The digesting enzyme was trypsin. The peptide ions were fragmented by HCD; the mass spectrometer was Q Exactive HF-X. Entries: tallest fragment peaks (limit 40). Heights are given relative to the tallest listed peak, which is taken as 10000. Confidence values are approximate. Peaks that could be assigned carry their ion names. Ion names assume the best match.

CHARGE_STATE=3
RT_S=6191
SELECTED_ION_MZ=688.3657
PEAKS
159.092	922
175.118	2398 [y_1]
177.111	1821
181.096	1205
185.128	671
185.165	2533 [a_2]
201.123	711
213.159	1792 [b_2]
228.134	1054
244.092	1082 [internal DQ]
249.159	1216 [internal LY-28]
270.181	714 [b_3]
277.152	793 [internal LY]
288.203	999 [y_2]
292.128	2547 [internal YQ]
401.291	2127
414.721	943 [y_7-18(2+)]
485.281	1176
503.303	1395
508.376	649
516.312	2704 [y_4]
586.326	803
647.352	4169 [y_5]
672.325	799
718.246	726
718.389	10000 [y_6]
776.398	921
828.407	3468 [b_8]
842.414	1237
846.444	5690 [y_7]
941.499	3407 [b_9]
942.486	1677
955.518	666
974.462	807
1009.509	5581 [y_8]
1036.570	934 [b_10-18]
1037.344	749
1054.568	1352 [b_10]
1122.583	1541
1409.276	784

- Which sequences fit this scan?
  VLGVDQSEILYQAMDIIR - 99%

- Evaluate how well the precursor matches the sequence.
  Error in ppm: -0.8 (calculated m/z 688.3662).